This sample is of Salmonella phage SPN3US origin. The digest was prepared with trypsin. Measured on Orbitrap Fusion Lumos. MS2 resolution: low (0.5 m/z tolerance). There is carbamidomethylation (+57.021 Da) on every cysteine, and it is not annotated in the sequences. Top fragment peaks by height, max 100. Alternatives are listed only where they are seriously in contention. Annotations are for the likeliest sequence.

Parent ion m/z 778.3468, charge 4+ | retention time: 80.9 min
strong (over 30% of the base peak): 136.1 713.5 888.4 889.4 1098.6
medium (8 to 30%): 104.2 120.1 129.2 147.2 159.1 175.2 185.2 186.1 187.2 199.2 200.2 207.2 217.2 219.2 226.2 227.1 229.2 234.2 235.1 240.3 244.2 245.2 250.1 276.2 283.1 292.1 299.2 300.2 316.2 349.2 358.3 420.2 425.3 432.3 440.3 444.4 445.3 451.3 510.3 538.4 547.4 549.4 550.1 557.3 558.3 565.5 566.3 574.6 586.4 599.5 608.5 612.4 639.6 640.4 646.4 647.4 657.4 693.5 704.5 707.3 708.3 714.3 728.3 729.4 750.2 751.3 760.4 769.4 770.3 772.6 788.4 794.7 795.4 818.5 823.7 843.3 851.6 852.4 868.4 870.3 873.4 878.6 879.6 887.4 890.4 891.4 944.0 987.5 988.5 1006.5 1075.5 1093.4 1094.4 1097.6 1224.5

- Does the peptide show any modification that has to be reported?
  Yes, the peptide is modified: oxidation on M19.

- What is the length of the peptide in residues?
  Residue count: 28.

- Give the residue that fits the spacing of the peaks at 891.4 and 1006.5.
  Difference 115.1, in line with aspartate (D) (residue mass 115.0).

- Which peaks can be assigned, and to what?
  147.2: y1 +K, 234.2: y2 +S, 420.2: y4 +GE, 557.3: y5 +H, 888.4: y8 +PAY, 987.5: y9 +V, 713.5: y13^2, 887.4: y16^2 +ANY, 944.0: y17^2 +I, 219.2: b2 +AF, 657.4: b6, 728.3: b7 +A, 891.4: b8 +Y, 1006.5: b9 +D, 1093.4: b10 +S, 547.4: b10^2, 1224.5: b11 +M, 129.2: y1-H2O, 873.4: b8-H2O, 988.5: b9-H2O, 1075.5: b10-H2O, 104.2: Imm-M, 120.1: Imm-F, 136.1: Imm-Y, 558.3: y5 13C, 729.4: b7 13C, 889.4: y8 13C, 1094.4: b10 13C

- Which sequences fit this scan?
  AFEHTAAYDSMIANYFGSM(ox)VPAYHGESK [99%]

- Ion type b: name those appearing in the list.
  b2, b6, b7, b8, b9, b10 and b11.